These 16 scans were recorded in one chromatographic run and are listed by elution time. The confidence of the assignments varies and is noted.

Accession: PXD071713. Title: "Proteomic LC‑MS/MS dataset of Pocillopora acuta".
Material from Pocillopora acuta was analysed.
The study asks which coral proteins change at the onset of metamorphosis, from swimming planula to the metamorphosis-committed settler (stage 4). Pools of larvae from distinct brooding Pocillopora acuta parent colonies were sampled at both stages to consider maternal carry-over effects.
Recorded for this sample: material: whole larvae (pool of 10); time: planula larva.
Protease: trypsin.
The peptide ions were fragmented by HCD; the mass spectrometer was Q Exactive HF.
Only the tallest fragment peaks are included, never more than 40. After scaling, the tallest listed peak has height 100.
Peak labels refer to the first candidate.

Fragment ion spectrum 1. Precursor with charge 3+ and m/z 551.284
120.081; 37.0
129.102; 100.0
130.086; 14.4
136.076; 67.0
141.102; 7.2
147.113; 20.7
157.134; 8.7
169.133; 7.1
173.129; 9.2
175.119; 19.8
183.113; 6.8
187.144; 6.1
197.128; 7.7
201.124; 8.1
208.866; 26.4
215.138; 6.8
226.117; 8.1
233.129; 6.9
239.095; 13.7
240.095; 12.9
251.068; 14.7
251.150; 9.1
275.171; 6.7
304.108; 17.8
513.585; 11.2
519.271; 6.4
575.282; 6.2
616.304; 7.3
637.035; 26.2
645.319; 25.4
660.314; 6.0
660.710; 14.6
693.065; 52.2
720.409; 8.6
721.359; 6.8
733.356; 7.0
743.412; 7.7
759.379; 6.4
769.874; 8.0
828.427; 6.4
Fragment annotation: 129.102: y1-H2O | 130.086: y1-NH3 | 136.076: imm. Y | 147.113: y1 | 275.171: y2 | 513.585: y13 3+ | 645.319: y6 | 769.874: y13 2+
Proposed sequence: IPYENVYKPGTDQK (confidence 0.90)

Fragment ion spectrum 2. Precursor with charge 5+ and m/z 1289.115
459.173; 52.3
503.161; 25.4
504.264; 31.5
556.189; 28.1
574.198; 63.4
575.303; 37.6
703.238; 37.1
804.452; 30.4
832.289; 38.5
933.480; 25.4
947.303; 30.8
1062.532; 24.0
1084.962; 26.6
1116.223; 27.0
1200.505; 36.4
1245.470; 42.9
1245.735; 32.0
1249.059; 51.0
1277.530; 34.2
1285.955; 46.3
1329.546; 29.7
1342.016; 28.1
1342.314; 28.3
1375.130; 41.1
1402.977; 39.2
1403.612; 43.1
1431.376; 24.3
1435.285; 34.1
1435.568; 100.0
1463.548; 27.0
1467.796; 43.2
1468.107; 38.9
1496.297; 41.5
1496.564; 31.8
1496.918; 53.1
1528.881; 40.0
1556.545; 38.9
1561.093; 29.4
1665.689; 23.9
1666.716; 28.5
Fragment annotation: no assignments
Proposed sequence: unassigned

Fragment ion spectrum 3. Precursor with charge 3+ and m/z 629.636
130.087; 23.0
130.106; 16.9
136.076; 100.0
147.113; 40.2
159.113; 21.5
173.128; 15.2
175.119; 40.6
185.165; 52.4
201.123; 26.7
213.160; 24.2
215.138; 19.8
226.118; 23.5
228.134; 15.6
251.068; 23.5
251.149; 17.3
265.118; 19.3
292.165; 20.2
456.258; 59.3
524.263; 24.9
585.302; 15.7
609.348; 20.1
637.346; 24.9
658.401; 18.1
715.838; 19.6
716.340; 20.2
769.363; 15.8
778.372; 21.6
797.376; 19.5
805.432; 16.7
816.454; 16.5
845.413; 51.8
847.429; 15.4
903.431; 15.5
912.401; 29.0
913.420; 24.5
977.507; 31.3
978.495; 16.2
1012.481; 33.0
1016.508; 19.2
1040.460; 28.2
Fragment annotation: 130.087: y1-NH3 | 136.076: imm. Y | 147.113: y1 | 185.165: a2 | 213.160: b2 | 524.263: HISW internal | 715.838: y11 2+ | 716.340: y11 2+ M+1 | 845.413: b7
Proposed sequence: LVEDPQYEEHISWNK (confidence 0.35); else YKPAGNM(+15.99)MGDFAQNVVK isolated at M+1 (confidence 0.10); else another sequence or form (confidence 0.55)
The evidence is split between these peptides.

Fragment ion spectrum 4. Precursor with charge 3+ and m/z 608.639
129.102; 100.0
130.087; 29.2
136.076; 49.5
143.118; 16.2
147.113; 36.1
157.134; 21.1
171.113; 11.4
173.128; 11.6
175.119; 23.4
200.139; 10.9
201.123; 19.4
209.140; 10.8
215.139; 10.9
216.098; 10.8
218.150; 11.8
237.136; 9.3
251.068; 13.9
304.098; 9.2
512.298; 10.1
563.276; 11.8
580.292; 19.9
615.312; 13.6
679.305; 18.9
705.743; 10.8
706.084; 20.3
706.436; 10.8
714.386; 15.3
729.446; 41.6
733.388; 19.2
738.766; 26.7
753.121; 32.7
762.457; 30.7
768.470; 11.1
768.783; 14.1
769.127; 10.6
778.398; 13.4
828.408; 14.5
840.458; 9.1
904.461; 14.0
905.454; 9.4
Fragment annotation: 129.102: y1-H2O | 130.087: y1-NH3 | 136.076: imm. Y | 147.113: y1 | 512.298: b4 | 580.292: b9 2+ | 778.398: y6
Proposed sequence: VRQQEQNYLM(+15.99)ELEK (confidence 0.60); else another sequence or form (confidence 0.40)

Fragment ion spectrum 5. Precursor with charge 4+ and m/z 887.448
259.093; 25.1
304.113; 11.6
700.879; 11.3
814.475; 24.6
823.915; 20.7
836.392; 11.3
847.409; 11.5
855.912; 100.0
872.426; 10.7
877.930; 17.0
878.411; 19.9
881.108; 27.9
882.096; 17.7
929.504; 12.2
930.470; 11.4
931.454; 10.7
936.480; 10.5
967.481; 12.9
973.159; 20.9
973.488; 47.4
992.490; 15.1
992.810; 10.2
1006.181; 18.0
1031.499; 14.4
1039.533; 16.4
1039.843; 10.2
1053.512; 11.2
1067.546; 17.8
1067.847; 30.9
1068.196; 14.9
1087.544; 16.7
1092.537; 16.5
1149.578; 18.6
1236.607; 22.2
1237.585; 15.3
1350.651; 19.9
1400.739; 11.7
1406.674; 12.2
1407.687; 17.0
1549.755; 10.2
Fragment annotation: no assignments
Proposed sequence: unassigned

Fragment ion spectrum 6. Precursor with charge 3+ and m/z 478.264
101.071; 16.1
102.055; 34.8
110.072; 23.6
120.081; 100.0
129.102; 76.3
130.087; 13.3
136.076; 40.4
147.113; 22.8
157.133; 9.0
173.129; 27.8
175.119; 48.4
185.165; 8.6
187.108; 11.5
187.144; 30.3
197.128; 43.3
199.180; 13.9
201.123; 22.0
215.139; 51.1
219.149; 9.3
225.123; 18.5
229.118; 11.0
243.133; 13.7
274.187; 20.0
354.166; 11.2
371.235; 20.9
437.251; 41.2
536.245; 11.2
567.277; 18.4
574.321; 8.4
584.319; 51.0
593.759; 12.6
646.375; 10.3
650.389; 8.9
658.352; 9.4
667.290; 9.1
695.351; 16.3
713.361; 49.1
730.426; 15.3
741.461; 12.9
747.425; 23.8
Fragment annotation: 101.071: imm. Q | 102.055: imm. E | 120.081: imm. F | 129.102: y1-H2O | 130.087: y1-NH3 | 147.113: y1 | 187.144: a2 | 197.128: b2-H2O | 215.139: b2 | 574.321: y5
Proposed sequence: TIQGQFALEVAQK (confidence 0.60); else another sequence or form (confidence 0.40)

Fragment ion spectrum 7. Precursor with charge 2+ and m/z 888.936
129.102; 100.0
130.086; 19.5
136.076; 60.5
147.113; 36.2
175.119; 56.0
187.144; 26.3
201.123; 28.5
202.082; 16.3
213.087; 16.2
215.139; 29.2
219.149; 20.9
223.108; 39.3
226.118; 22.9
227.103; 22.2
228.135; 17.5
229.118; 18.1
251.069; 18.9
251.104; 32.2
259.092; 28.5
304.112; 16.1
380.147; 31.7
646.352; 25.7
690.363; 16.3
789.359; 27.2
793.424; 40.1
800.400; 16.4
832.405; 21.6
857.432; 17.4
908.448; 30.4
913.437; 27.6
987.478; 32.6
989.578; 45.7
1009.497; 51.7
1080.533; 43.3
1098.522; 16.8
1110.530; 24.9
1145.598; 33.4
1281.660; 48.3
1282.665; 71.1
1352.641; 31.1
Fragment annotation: 129.102: y1-H2O | 130.086: y1-NH3 | 147.113: y1 | 304.112: b3 | 1145.598: y9
Proposed sequence: DTSSLQEADEERIRK (confidence 0.20); else IPDEVIDM(+15.99)VKDEMVK (confidence 0.20); else IPDEVIDMVKDEM(+15.99)VK (confidence 0.15); else another sequence or form (confidence 0.45)

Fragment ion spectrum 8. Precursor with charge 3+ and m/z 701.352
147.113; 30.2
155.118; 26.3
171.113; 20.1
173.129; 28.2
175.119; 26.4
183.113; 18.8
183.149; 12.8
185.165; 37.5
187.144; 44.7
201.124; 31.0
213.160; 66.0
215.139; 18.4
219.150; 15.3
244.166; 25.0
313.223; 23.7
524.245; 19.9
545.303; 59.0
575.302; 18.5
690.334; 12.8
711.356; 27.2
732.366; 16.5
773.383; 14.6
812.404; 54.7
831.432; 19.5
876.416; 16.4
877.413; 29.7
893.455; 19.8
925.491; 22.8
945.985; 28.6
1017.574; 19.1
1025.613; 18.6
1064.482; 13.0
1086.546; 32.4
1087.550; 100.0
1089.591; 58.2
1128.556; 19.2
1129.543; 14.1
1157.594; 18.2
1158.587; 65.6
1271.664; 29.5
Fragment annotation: 175.119: y1 | 711.356: y6 | 773.383: b16-NH3 2+ | 812.404: y7 | 925.491: y8 | 1064.482: b11
Proposed sequence: VGPQHQAGSDSLLTGNAFFR (confidence 0.90)
Further peaks fit a co-eluting peptide: KLAPIWDELGEK (2+, m/z 699.88): 147.113: y1 | 313.223: b3 | 575.302: y5 | 690.334: y6 | 876.416: y7 | 1086.546: y9 | 1157.594: y10

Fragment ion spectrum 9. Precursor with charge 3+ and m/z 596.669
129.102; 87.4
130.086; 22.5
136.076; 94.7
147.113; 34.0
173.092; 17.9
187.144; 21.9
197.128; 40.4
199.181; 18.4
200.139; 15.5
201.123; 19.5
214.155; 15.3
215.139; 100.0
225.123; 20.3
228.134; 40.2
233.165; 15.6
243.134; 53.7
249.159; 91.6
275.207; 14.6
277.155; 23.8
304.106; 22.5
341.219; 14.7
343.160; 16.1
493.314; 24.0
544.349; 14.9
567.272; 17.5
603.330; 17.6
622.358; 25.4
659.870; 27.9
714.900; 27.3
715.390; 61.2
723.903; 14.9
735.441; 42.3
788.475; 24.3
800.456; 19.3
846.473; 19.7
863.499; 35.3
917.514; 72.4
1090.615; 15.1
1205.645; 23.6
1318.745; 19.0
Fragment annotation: 129.102: y1-H2O | 130.086: y1-NH3 | 147.113: y1 | 187.144: y3 2+ | 788.475: y7 | 917.514: y8
Proposed sequence: RELMVQLEGLMNLLK isolated at M+1 (confidence 0.45); else LTVIENELSRSEIRK isolated at M+1 (confidence 0.05); else IGGNKATGLDGFGINIIK (confidence 0.05); else another sequence or form (confidence 0.45)
The evidence is split between these peptides.

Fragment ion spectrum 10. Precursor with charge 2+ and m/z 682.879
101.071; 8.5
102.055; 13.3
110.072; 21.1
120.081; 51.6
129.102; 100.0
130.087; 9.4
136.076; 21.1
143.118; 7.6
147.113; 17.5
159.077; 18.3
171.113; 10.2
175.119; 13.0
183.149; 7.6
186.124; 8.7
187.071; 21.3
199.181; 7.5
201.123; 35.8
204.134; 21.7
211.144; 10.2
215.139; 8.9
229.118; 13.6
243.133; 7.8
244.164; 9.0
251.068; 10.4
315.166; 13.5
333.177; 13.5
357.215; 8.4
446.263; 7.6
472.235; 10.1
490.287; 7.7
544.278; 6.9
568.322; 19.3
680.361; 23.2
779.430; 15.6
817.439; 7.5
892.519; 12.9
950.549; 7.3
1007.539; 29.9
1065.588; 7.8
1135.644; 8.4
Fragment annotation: 102.055: imm. E | 120.081: imm. F | 129.102: y1-H2O | 130.087: y1-NH3 | 147.113: y1 | 159.077: EG-CO internal | 186.124: y2-H2O | 187.071: EG internal | 201.123: a2 | 204.134: y2 | 215.139: IE-CO internal | 229.118: b2 | 243.133: IE internal | 315.166: y3-H2O | 333.177: y3 | 357.215: b3 | 446.263: y4 | 472.235: b4 | 568.322: y10 2+ | 680.361: y6 | 779.430: y7 | 892.519: y8 | 1007.539: y9 | 1135.644: y10
Proposed sequence: DIKDLVSFIEGK isolated at M+1 (confidence 0.90)

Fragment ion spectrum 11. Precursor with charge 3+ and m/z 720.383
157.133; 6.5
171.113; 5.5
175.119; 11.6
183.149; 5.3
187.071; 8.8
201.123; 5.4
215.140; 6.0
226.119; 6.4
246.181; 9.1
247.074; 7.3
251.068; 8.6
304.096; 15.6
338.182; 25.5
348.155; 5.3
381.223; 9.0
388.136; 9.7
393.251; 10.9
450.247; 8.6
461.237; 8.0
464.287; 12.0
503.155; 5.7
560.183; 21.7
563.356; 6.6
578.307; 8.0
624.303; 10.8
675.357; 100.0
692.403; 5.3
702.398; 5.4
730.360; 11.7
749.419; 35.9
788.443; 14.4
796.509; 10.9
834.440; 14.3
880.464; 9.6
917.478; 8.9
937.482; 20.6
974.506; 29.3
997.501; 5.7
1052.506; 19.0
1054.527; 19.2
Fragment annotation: no assignments
Proposed sequence: not identified

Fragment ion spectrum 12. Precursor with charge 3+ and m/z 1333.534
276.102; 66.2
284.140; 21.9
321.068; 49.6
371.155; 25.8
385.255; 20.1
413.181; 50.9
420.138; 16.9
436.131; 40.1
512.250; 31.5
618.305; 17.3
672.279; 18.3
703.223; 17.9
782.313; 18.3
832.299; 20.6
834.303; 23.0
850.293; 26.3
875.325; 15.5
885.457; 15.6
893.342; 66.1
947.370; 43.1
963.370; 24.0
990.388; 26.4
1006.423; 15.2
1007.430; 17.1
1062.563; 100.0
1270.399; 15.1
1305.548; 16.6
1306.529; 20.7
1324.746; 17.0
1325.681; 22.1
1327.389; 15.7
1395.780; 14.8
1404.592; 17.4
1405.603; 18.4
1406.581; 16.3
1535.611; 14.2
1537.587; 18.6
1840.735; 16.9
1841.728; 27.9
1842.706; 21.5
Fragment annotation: no assignments
Proposed sequence: not identified

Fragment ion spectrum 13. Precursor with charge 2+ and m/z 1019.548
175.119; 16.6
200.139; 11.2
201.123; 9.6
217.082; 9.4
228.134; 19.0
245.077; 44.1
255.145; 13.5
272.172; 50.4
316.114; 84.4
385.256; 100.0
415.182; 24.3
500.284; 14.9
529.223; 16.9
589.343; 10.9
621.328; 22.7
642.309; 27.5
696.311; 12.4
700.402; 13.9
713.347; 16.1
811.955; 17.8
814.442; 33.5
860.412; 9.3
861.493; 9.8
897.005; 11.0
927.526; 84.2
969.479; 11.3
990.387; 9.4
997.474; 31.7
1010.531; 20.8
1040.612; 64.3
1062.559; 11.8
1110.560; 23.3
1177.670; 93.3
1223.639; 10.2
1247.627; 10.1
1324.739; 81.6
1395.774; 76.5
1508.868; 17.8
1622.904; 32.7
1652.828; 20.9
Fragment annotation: no assignments
Proposed sequence: no peptide assigned

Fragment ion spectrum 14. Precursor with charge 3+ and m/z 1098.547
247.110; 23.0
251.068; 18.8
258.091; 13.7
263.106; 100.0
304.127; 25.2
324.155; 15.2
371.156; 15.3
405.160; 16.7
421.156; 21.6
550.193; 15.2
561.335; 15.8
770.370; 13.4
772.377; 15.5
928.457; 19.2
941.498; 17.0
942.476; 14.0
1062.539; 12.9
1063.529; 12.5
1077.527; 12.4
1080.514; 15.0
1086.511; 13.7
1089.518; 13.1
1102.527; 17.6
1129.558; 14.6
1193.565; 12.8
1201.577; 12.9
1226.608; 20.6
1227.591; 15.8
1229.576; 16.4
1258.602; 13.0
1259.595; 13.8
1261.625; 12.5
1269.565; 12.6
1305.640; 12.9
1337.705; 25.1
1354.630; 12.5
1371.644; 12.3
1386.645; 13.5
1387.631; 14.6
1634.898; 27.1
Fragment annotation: no assignments
Proposed sequence: none found

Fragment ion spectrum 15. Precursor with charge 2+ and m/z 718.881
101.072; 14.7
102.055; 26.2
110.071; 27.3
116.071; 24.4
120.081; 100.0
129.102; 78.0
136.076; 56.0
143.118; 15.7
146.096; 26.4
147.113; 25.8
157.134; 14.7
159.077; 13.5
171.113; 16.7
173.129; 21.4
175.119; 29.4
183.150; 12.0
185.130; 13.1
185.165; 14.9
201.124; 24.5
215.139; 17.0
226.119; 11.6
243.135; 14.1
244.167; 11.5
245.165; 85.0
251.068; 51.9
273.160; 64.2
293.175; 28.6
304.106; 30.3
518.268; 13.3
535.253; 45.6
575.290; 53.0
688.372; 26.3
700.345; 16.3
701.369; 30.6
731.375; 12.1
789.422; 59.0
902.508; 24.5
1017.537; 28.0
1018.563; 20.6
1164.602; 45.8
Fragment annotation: no assignments
Proposed sequence: none found

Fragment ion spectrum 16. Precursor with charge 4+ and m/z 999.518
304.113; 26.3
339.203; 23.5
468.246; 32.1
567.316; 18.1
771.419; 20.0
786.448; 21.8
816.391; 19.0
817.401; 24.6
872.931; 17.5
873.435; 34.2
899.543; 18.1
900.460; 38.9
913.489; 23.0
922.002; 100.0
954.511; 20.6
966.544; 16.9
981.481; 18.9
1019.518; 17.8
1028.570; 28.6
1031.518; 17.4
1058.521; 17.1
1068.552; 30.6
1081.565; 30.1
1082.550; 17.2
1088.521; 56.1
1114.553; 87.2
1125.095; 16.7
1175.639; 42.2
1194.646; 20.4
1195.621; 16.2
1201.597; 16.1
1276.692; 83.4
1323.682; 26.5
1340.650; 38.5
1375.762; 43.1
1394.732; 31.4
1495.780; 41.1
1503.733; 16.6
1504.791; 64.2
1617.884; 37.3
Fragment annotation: no assignments
Proposed sequence: none found